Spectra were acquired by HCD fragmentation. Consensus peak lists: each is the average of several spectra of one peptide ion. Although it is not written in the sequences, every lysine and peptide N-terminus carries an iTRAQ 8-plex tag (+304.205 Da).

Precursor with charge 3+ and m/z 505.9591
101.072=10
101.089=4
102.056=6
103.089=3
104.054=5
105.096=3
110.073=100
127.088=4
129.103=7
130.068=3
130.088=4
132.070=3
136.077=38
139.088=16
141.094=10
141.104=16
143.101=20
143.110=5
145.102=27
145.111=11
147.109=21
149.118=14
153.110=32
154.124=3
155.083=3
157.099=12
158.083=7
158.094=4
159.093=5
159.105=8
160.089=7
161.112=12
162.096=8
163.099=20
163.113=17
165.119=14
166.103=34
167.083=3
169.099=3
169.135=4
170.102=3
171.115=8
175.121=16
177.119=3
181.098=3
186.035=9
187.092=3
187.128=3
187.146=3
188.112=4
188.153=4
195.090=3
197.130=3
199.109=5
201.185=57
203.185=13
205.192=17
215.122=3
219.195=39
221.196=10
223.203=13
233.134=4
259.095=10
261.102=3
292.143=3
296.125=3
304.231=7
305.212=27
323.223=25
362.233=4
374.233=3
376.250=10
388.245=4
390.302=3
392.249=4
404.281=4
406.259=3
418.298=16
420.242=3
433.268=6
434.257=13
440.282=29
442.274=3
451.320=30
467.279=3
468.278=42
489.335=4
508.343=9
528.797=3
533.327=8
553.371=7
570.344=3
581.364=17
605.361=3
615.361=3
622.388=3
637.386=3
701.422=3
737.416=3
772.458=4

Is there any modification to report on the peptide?
No, there is none to report.

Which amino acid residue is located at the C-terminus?
K (lysine).

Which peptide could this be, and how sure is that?
YLPTDNGK [secure]

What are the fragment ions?
y1 +K at 451.320; y2 +G at 508.343; y3 +N at 622.388; y4 +D at 737.416; b1 +Y at 468.278; b2 +L at 581.364; y3-17 at 605.361; a1 at 440.282; a2 at 553.371; immonium Y at 136.077; tag ion at 305.212